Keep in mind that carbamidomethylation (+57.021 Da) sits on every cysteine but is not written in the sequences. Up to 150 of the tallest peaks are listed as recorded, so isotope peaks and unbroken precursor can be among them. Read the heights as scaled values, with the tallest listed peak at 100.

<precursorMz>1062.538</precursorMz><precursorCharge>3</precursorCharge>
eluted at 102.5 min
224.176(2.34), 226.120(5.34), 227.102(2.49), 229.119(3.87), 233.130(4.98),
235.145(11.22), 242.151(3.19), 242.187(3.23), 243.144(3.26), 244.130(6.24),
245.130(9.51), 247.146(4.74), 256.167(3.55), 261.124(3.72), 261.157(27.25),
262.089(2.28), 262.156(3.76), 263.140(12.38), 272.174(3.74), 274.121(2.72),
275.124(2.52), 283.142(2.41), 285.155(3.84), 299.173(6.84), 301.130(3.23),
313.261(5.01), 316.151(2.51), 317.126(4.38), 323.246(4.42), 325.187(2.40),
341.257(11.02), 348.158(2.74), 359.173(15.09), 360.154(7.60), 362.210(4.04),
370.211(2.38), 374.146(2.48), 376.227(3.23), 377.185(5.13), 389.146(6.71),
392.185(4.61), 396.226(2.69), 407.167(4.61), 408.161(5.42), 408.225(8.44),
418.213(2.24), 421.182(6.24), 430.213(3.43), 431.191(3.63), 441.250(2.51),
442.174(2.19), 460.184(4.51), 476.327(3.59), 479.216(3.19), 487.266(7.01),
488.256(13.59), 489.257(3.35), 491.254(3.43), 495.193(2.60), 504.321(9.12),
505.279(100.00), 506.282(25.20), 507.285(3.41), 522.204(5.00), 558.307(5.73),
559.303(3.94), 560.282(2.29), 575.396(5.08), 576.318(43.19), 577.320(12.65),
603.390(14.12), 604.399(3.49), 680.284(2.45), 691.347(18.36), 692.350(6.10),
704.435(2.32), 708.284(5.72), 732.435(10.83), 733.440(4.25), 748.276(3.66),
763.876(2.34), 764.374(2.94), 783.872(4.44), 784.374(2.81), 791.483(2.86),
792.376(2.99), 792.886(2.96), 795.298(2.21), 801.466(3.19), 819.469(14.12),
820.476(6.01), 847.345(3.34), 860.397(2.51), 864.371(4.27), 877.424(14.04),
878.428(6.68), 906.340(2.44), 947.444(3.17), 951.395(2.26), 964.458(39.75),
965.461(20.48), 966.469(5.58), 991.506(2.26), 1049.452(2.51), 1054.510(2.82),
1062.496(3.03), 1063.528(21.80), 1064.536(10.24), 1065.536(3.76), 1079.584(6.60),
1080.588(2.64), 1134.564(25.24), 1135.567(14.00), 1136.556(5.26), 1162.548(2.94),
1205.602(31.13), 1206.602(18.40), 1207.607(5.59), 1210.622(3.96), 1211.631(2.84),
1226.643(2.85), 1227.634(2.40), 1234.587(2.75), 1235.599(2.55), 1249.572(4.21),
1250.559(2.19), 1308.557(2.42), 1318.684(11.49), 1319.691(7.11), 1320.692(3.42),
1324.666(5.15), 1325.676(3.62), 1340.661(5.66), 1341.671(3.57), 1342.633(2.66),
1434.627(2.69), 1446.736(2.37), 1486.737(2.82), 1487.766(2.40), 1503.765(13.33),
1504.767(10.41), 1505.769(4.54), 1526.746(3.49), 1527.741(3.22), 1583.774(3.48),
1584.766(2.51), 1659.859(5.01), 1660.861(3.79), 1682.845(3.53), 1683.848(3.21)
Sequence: KIVYVESPYM(ox)NWGVGQLAAVSWDAPFNK
Est. probability: 0.90
Also possible: KIVYVESPYMNW(ox)GVGQLAAVSWDAPFNK (prob. 0.05)
The doubt is over which residue is modified.
Mods: oxidation on M10
Formula: C149H217N35O41S
Explained intensity: 79%
Bond coverage: 22 of 27
Protein match: Hydrazine synthase subunit alpha (kuste2861, Q1Q0T2)
Location: 324-351
Order not fixed by the main ion series: K1-I2, P8-Y9, M10-N11, A19-V20, N27-K28
Assigned peaks for the first candidate:
m/z 224.176: b2-H2O
m/z 229.119: internal VE
m/z 233.130: internal PY-CO
m/z 235.145: internal VY-CO
m/z 242.151: internal QL
m/z 242.187: b2
m/z 243.144: y2-H2O
m/z 244.130: y2-NH3
m/z 245.130: internal PF
m/z 256.167: internal LAA
m/z 261.124: internal PY
m/z 261.157: y2
m/z 262.089: internal M(ox)N
m/z 263.140: internal VY
m/z 274.121: internal SW
m/z 285.155: internal VGQ
m/z 299.173: internal GQL
m/z 301.130: internal NW
m/z 313.261: a3
m/z 316.151: internal VES
m/z 323.246: b3-H2O
m/z 341.257: b3
m/z 348.158: internal SPY
m/z 359.173: internal PFN
m/z 362.210: internal VYV
m/z 370.211: internal GQLA
m/z 376.227: internal IVY
m/z 389.146: internal SWD
m/z 392.185: internal YVE
m/z 408.161: internal PYM(ox)
m/z 408.225: y3
m/z 430.213: y7-H2O++
m/z 460.184: internal SWDA
m/z 476.327: a4
m/z 479.216: internal YVES
m/z 487.266: y4-H2O
m/z 488.256: y4-NH3
m/z 489.257: y4-NH3 iso1
m/z 491.254: internal VYVE
m/z 495.193: internal SPYM(ox)
m/z 504.321: b4
m/z 505.279: y4
m/z 506.282: y4 iso1
m/z 507.285: y4 iso2
m/z 522.204: internal PYM(ox)N
m/z 575.396: a5
m/z 576.318: y5
m/z 577.320: y5 iso1
m/z 603.390: b5
m/z 604.399: b5 iso1
m/z 691.347: y6
m/z 692.350: y6 iso1
m/z 704.435: a6
m/z 708.284: internal PYM(ox)NW
m/z 732.435: b6
m/z 733.440: b6 iso1
m/z 763.876: b12++
m/z 764.374: b12++ iso1
m/z 783.872: b13-NH3++
m/z 784.374: b13-NH3++ iso1
m/z 819.469: b7
m/z 820.476: b7 iso1
m/z 860.397: y7-NH3
m/z 877.424: y7
m/z 878.428: y7 iso1
m/z 964.458: y8
m/z 965.461: y8 iso1
m/z 966.469: y8 iso2
m/z 1079.584: b9
m/z 1080.588: b9 iso1
m/z 1134.564: y10
m/z 1135.567: y10 iso1
m/z 1205.602: y11
m/z 1206.602: y11 iso1
m/z 1207.607: y11 iso2
m/z 1318.684: y12
m/z 1319.691: y12 iso1
m/z 1320.692: y12 iso2
m/z 1340.661: b11
m/z 1341.671: b11 iso1
m/z 1446.736: y13
m/z 1486.737: y14-NH3
m/z 1503.765: y14
m/z 1504.767: y14 iso1
m/z 1505.769: y14 iso2
m/z 1526.746: b12
m/z 1527.741: b12 iso1
m/z 1583.774: b13
m/z 1584.766: b13 iso1
m/z 1659.859: y16
m/z 1660.861: y16 iso1
m/z 1682.845: b14
m/z 1683.848: b14 iso1

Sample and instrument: The study's record names Candidatus Kuenenia stuttgartensis and Candidatus Brocadia sapporoensis. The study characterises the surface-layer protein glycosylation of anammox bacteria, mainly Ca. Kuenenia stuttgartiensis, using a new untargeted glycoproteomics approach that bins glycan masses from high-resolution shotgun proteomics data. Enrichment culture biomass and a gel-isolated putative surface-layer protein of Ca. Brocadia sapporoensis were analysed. The sample: material: enrichment culture biomass. The peptides result from digestion with trypsin. Mass spectrometer Q Exactive, fragmentation HCD.